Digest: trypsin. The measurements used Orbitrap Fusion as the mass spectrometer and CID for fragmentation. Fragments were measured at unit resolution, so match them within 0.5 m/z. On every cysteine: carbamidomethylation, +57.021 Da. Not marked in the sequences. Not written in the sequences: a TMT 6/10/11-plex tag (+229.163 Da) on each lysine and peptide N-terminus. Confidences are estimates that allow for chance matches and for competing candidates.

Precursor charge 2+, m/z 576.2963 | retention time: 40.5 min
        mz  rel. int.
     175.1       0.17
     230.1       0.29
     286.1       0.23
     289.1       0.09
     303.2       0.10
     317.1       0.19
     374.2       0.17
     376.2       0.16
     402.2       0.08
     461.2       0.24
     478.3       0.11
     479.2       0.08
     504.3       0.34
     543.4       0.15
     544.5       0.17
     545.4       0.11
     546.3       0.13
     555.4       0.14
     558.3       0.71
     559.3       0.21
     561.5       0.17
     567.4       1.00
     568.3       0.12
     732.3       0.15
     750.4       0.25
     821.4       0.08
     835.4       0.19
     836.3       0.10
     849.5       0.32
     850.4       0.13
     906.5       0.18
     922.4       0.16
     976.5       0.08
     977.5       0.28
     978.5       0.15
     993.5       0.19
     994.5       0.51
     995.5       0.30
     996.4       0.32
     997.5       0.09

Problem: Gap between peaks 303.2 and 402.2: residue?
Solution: The residue matching the gap of 99.0 is valine (V), residue mass 99.1.

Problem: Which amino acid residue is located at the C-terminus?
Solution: Arginine (R)

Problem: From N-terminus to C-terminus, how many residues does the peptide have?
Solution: Length: 10 residues.

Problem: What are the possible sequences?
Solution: SGSDSSVGAR
Match probability: 99%

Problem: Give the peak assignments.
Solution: 567.4 prec-H2O^2, 558.3 b4-H2O, 849.5 b7, 977.5 b9, 750.4 b6, 461.2 b3, 286.1 y3-NH3, 835.4 y9, 317.1 b1, 906.5 b8, 175.1 y1, 374.2 b2, 732.3 b6-H2O, 978.5 b9 iso1, 850.4 b7 iso1, 303.2 y3, 836.3 y9 iso1, 289.1 a1 or y6^2, 821.4 a7, 402.2 y4